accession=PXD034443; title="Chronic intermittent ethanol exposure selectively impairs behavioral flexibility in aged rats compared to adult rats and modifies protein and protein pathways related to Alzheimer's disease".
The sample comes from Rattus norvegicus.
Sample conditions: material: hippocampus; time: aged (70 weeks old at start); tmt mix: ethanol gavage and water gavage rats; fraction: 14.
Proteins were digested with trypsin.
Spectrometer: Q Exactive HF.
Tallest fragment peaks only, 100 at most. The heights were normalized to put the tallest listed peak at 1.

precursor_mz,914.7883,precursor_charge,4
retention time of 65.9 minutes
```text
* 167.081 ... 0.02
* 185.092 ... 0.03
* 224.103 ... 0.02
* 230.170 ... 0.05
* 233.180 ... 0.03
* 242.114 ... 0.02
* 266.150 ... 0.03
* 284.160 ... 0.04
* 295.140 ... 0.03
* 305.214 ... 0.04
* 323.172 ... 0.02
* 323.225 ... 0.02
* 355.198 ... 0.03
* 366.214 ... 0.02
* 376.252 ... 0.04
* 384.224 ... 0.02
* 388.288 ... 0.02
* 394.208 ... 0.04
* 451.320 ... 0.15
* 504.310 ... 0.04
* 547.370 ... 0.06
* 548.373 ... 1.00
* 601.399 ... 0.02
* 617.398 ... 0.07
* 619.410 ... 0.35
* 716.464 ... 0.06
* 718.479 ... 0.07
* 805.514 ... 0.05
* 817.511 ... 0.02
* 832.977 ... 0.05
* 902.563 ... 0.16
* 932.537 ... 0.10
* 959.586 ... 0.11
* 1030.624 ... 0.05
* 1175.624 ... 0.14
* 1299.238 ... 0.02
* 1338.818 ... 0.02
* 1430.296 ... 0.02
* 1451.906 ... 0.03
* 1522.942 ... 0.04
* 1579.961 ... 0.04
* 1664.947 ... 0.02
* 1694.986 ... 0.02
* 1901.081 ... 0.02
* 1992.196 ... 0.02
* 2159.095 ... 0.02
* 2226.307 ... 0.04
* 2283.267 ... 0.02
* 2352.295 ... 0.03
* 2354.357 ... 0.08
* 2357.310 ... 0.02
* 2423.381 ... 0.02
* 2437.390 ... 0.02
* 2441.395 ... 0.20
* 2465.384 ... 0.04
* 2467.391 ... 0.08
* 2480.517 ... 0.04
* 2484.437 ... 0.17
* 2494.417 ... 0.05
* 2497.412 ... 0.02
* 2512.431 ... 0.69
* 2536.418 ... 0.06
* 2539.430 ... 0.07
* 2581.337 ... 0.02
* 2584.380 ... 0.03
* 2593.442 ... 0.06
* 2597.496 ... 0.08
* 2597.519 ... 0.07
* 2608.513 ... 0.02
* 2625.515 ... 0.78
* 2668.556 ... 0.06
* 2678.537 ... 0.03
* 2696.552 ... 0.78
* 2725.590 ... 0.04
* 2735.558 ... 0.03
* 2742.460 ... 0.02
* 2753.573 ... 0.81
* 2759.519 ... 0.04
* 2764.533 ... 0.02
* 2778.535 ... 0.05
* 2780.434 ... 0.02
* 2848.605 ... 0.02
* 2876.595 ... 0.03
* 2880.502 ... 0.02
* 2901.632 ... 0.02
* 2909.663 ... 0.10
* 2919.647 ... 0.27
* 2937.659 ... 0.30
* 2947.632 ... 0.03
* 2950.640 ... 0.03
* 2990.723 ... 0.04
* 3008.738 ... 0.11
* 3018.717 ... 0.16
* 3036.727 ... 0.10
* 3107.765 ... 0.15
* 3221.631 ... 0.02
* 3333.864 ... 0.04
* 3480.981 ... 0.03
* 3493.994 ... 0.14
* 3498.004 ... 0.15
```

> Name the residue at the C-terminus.
Lysine, written K.

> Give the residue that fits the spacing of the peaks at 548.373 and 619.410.
The spacing of 71.037 matches alanine (A), whose residue mass is 71.037.

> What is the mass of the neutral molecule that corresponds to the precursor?
M = (m/z − 1.00728) × 4 = 3655.124 Da.

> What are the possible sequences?
[TMTpro]-AQLVTDQDGK[TMTpro]PRPLVQSALAGPSVAPK[TMTpro] (99%)

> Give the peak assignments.
- y1 +K[TMTpro], 451.320
- y2 +P, 548.373
- y3 +A, 619.410
- y4 +V, 718.479
- y5 +S, 805.514
- y6 +P, 902.563
- y7 +G, 959.586
- y8 +A, 1030.624
- y17, 1992.196
- b1 +[TMTpro]-A, 376.252
- b2 +Q, 504.310
- b3 +L, 617.398
- b4 +V, 716.464
- b5 +T, 817.511
- b6 +D, 932.537
- b8 +QD, 1175.624
- b10 +GK[TMTpro], 1664.947
- b10 2+, 832.977
- y3-H2O, 601.399
- b12-NH3, 1901.081
- b19-H2O, 2608.513
- internal GPS-H2O, 224.103
- internal GPS, 242.114
- internal PSV-H2O, 266.150
- internal PSV, 284.160
- internal PSVA, 355.198
- cleaved tag, 305.214

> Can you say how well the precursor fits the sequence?
Error in ppm: 0.0 (calculated m/z 914.7883).

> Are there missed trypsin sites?
No, none.

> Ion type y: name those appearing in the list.
y1, y2, y3, y4, y5, y6, y7, y8 and y17.

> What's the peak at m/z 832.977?
m/z 832.977 is b10 2+: the first 10 residues (AQLVTDQDGK), charge 2+.